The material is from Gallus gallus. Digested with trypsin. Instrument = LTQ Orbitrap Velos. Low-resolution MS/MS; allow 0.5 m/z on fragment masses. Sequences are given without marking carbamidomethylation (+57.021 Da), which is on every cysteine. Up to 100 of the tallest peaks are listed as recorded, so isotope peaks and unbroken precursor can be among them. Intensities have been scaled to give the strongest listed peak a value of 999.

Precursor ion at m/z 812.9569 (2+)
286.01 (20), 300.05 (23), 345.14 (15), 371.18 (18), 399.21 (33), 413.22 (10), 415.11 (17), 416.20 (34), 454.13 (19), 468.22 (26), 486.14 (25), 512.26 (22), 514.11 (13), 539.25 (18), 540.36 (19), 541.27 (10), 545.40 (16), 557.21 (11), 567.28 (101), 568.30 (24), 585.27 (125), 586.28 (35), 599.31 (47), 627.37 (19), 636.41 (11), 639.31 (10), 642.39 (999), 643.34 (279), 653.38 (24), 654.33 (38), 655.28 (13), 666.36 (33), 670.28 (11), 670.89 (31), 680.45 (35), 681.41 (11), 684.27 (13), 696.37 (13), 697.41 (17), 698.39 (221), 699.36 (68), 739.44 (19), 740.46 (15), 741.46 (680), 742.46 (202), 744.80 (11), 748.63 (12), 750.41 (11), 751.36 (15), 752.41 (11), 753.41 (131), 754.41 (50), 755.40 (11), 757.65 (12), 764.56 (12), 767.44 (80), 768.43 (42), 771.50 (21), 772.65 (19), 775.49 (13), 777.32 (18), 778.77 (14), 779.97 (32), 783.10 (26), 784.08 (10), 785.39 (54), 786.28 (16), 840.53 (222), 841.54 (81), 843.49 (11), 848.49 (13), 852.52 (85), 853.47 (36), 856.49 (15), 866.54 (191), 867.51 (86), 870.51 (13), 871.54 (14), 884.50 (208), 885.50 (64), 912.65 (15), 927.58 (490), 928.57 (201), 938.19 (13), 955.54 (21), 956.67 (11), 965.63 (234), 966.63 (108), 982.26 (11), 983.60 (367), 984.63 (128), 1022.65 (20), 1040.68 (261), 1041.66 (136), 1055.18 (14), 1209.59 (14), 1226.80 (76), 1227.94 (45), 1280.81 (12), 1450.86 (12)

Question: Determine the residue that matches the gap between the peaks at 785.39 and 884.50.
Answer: For a gap of 99.11, the match is valine (V), with residue mass 99.07.

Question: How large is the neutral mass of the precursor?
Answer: 1623.899 Da. Working: subtract the proton mass 1.00728 from the m/z, then multiply by 2.

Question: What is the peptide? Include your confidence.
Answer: VADLWLSVVPEAGLR
How sure: 0.99
Also possible: none close

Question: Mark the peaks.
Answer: 399.21 = b4 | 416.20 = y4 | 567.28 = b5-H2O | 585.27 = b5 | 586.28 = b5 13C | 642.39 = y6 | 643.34 = y6 13C | 680.45 = b6-H2O | 681.41 = b6-H2O 13C | 698.39 = b6 | 699.36 = b6 13C | 741.46 = y7 | 742.46 = y7 13C | 767.44 = b7-H2O | 785.39 = b7 | 786.28 = b7 13C | 840.53 = y8 | 841.54 = y8 13C | 866.54 = b8-H2O | 867.51 = b8-H2O 13C | 884.50 = b8 | 885.50 = b8 13C | 927.58 = y9 | 928.57 = y9 13C | 955.54 = a9 | 965.63 = b9-H2O | 966.63 = b9-H2O 13C | 983.60 = b9 | 984.63 = b9 13C | 1040.68 = y10 | 1041.66 = y10 13C | 1226.80 = y11 | 1227.94 = y11 13C